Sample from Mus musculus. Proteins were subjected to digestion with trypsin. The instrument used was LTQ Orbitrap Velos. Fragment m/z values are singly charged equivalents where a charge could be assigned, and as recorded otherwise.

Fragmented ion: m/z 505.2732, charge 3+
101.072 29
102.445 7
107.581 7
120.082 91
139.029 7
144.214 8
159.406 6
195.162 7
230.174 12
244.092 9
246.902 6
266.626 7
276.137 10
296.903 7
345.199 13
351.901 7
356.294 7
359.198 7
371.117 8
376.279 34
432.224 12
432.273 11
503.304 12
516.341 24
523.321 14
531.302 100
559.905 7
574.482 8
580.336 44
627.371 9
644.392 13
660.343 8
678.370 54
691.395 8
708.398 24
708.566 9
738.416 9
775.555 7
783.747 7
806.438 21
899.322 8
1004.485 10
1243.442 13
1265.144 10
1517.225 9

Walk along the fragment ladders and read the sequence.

A precursor at m/z 505.2732 with charge 3+ means a neutral mass of 1512.798 Da.

y ladder, read from the C-terminal end, beginning with water plus a proton (19.018):
y1 376.279: +357.261 = K(+229.16)
y2 523.321: +147.042 = M(+15.99)
y3 580.336: +57.015 = G
y4 708.398: +128.062 = Q
MH+ exceeds the last y ion by 805.41, corresponding to a gap that this step does not resolve

b series, read from the N-terminus, beginning at a proton (1.007):
b1 345.199: +344.192 = maybe D, after taking off the terminal +229.16
b3 531.302: +186.103 = a gap (could be S + V, in either order)
b4 678.370: +147.068 = F
b5 806.438: +128.068 = Q

These steps get as far as [344.192 Da][186.103 Da]FQQGM(ox)K(tmt), leaving the gaps open.

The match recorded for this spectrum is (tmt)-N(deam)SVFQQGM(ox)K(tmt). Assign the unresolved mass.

(tmt)-N(deam) accounts for the 344.192 gap (calc. 344.190).
SV accounts for the 186.103 gap (calc. 186.100).
Its calculated mass is 1512.801 Da, and the precursor gives 1512.798.

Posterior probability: 99%
Identified fragments:
  101.07 immonium Q
  120.08 immonium F
  230.17 intact tag
  276.14 internal-FQ
  345.20 b1
  376.28 y1
  503.30 a3
  516.34 y3-CH4SO
  523.32 y2
  531.30 b3
  580.34 y3
  678.37 b4
  708.40 y4
  806.44 b5